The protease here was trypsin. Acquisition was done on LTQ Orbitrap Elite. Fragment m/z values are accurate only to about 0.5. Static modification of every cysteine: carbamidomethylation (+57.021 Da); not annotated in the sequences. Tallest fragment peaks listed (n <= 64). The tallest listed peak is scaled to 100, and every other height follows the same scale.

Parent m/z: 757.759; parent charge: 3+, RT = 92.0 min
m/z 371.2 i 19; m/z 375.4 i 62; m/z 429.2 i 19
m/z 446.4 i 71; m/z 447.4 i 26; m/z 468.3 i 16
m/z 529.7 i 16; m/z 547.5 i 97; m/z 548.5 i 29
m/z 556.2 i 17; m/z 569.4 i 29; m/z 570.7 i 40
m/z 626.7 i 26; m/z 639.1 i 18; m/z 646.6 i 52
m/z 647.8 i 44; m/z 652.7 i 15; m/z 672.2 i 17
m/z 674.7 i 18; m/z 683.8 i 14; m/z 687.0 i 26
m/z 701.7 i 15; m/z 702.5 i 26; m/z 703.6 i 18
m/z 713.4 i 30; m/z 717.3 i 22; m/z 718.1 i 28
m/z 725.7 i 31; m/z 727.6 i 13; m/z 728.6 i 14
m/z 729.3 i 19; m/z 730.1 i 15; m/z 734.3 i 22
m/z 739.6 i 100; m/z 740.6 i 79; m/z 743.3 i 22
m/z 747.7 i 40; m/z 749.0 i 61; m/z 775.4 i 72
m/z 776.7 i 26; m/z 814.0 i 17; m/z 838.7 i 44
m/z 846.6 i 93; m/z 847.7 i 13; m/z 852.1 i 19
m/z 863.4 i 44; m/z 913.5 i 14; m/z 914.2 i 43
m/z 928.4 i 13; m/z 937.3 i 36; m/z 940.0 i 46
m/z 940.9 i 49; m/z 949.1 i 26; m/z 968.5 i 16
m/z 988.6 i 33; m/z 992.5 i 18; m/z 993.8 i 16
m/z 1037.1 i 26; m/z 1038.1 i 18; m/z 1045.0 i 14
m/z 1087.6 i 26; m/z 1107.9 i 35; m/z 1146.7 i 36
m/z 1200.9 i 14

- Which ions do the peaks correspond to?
  y3 +SLR at 375.4 | y4 +A at 446.4 | y5 +T at 547.5 | y6 +V at 646.6 | y7 +E at 775.4 | y8 +A at 846.6 | y12 at 1146.7 | y18++ at 852.1 | y20++ +GL at 937.3 | y22++ +VT at 1037.1 | b6 at 569.4 | b8 +GI at 739.6 | b9 +V at 838.7 | b17++ at 749.0 | b19++ +EV at 863.4 | b20++ +T at 913.5 | b21++ +A at 949.1 | y4 isotope at 447.4 | y5 isotope at 548.5 | y8 isotope at 847.7

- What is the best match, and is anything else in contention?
  VVVTGLGIVSSIGGDAAEVTASLR, probability 0.99

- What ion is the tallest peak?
  At m/z 739.6 the ion is b8, which denotes the first 8 residues (VVVTGLGI), charge 1+.

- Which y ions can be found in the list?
  y3, y4, y5, y6, y7, y8, y12, y18, y20 and y22.

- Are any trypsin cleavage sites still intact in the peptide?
  None were missed.